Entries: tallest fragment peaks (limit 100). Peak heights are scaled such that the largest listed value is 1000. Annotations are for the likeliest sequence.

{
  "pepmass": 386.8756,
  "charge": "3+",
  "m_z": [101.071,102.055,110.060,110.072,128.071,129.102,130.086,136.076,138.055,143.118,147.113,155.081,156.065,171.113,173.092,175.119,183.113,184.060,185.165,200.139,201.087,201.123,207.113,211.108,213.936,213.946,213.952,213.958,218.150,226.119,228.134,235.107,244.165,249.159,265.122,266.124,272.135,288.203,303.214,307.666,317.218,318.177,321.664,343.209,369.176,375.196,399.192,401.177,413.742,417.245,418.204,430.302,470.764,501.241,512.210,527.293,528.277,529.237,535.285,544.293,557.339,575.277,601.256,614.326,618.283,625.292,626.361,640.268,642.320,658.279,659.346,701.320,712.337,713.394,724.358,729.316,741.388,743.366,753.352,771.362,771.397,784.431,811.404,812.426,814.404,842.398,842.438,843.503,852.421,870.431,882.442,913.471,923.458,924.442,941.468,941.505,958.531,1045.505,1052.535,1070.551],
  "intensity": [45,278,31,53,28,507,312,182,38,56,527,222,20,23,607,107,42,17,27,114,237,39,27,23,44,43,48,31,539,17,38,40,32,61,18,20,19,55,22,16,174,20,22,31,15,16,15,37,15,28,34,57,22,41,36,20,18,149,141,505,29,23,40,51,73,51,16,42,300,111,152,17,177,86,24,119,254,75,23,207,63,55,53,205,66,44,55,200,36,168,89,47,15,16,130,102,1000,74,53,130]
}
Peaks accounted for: [(101.07, "Imm-Q"), (102.06, "Imm-E"), (129.10, "y1-H2O+"), (130.09, "y1-NH3+"), (143.12, "int VA-CO"), (147.11, "y1+"), (171.11, "int VA"), (173.09, "a2+"), (200.14, "y2-H2O+"), (201.09, "b2+"), (201.12, "y2-NH3+"), (218.15, "y2+"), (272.14, "int DR"), (317.22, "y3+"), (401.18, "int EDR"), (413.74, "y7-NH3++"), (430.30, "y4+"), (470.76, "y8-H2O++"), (527.29, "int REQL"), (529.24, "int DREQ"), (535.29, "y9-H2O++"), (544.29, "y9++"), (601.26, "b5+"), (701.32, "a6+"), (729.32, "b6+"), (814.40, "a7+"), (842.40, "b7+"), (843.50, "y7+"), (913.47, "a8+"), (923.46, "b8-H2O+"), (924.44, "b8-NH3+"), (941.47, "b8+"), (941.51, "y8-NH3+"), (958.53, "y8+"), (1070.55, "y9-NH3+")]
Putative peptide: AEDREQLVAK
Confidence: very high
Precursor error: +0.8 ppm
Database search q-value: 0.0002
Protein match: Dehydrogenase/reductase SDR family member 2, mitochondrial (DHRS2, Q13268)
Residues: 97-106
Residues whose order the peaks leave open: R4-E5

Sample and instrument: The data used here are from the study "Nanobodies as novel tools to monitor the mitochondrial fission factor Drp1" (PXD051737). Species sampled: Homo sapiens. Proteolytic enzyme: trypsin. Instrument = Q Exactive HF. The software merged each recognised isotope cluster into one peak at charge 1.